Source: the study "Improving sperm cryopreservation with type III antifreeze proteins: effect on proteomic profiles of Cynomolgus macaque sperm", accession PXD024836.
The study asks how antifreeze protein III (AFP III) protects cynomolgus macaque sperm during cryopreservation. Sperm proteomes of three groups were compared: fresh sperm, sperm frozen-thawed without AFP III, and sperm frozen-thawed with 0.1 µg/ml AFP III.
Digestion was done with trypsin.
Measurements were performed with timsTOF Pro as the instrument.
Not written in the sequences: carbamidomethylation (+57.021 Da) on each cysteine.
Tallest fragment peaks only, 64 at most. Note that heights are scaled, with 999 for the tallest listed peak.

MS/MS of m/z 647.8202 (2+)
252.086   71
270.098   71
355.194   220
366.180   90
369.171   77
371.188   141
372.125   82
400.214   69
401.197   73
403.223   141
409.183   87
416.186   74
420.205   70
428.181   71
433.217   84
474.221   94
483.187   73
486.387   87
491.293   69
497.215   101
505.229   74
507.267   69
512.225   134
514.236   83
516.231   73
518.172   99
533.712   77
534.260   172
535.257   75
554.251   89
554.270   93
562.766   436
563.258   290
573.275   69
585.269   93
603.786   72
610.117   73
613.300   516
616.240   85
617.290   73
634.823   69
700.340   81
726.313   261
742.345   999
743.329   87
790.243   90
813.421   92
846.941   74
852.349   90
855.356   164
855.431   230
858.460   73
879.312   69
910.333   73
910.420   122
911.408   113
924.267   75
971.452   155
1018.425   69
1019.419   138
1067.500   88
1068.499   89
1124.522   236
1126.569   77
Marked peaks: 613.300 [y4] | 742.345 [y5] | 855.431 [y6] | 1067.500 [y8] | 534.260 [y8++] | 1124.522 [y9] | 562.766 [y9++] | 433.217 [y3-NH3] | 554.251 [y9-NH3++] | 1068.499 [y8 isotope]
Candidate sequences:
1. VAGPDLEYFQR [99%]
Chemical formula: C59H87N15O18; Calculated mass: 1293.6354 Da; Matched intensity: 36%; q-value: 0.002; Cleavage: one end was not made by the enzyme; Residues the ladder does not order: V1-A2, P4-D5, Y8-R11